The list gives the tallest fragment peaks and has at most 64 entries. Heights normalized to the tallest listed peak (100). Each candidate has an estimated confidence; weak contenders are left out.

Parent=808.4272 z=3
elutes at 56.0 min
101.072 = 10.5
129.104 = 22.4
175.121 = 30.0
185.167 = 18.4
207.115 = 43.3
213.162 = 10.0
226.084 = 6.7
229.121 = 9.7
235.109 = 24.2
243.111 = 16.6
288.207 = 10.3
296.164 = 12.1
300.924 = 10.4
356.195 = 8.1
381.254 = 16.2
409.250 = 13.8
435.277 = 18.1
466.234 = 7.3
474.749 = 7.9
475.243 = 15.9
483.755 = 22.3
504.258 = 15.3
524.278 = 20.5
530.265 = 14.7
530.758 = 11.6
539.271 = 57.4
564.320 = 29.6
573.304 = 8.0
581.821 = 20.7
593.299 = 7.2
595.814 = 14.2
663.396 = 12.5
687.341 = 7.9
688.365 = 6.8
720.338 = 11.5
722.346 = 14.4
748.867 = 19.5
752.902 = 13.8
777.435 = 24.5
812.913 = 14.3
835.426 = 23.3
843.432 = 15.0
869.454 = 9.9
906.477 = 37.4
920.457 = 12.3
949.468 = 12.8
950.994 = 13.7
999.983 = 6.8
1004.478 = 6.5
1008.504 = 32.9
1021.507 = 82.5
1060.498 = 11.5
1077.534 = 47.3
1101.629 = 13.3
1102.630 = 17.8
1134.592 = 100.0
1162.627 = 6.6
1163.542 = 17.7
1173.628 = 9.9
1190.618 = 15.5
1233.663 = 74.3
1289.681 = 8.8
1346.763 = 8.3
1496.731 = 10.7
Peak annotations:
imm Q	101.072
y1	175.121
internal IV-CO	185.167
a2	207.115
internal IV	213.162
internal ID	229.121
b2	235.109
internal NQ	243.111
y2	288.207
internal INQ	356.195
y3	435.277
b8-H2O²⁺	466.234
b8²⁺	475.243
b9-H2O²⁺	530.265
b9-NH3²⁺	530.758
b9²⁺	539.271
y4	564.320
b5	593.299
b10²⁺	595.814
y5	663.396
b6	722.346
y6	777.435
b7	835.426
y7	906.477
b8	949.468
y8-NH3	1004.478
y8	1021.507
b9-NH3	1060.498
b9	1077.534
y9	1134.592
a10	1162.627
b10	1190.618
y10	1233.663
b11	1289.681
Best match: SFTKEEINQIVIDENVEFIR (confidence 0.99)
Modifications: none | Chemical formula: C108H171N27O36 | Calculated mass: 2422.2380 Da | Intensity explained: 67% | Precursor neutral mass: 2422.260 Da

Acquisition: Sample details: material: bacterial cells; medium: meat simulation medium; time: exponential growth phase. Proteins were proteolysed with trypsin. Instrument: Q Exactive HF-X (fragmentation by HCD).